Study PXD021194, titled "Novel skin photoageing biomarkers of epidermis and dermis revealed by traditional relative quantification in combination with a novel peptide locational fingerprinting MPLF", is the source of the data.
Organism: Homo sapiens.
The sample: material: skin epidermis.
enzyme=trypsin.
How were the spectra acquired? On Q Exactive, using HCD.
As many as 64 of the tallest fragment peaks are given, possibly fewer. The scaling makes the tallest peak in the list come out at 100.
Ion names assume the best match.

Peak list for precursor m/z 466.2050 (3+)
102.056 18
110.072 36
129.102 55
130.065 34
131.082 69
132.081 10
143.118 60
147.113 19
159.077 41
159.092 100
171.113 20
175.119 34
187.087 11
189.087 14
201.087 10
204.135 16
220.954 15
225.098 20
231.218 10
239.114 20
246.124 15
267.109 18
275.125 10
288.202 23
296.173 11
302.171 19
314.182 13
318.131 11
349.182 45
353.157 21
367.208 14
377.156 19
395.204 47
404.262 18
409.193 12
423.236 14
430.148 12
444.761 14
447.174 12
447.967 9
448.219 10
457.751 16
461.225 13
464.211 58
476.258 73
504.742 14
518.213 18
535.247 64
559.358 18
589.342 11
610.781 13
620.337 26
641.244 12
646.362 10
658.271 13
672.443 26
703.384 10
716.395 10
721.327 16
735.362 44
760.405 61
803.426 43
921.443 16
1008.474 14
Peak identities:
y1 +R: 175.12
y3 +SS: 349.18
y4 +D: 464.21
y5 +A: 535.25
y6 +W: 721.33
b2 +[+43.0058]-HH: 318.13
b3 +E: 447.17
b4 +A: 518.21
b6-H2O: 658.27
Imm-E: 102.06
Imm-H: 110.07
Imm-W: 159.09
Peptide: [+43.0058]-HHEAASWADSSR
Est. probability: 0.70
Observed mass: 1395.593 Da